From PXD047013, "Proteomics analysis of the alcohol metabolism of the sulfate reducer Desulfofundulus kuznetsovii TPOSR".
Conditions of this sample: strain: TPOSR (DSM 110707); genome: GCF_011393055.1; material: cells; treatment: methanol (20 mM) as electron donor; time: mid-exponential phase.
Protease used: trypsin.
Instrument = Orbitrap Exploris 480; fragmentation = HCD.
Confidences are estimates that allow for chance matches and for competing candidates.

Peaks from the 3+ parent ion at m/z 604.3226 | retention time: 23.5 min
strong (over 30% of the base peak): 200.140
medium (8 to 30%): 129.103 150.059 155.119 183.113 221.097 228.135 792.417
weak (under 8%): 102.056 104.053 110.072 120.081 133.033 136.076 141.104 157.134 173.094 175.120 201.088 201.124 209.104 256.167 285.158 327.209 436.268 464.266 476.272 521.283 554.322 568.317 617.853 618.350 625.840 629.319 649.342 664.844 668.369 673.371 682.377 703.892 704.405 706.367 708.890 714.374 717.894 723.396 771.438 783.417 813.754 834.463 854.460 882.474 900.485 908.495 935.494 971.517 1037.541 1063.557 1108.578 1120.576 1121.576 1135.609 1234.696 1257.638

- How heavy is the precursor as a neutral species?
  M = (m/z − 1.00728) × 3 = 1809.946 Da.

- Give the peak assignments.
  y1+ +M 150.059 | y2+ +A 221.097 | y9+ 935.494 | y11+ +GA 1063.557 | y12+ +G 1120.576 | y13+ +H 1257.638 | y13++ 629.319 | y14++ +A 664.844 | y15++ +V 714.374 | y17++ +GV 792.417 | b2+ +NI 228.135 | b3+ +G 285.158 | y17-H2O++ 783.417 | a2+ 200.140 | int EA-CO 173.094 | int SL-H2O 183.113 | int EA 201.088 | int SL 201.124 | int AH 209.104 | int GVV 256.167 | E immonium 102.056 | M immonium 104.053 | H immonium 110.072 | y12+ isotope 1121.576

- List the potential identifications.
  NIGVVAHGGAGKTSLVEAM
Assignment confidence: confident

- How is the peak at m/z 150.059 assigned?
  The signal at m/z 150.059 is annotated y1+: the last residue (M), charge 1+.

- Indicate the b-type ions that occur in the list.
  b2 and b3.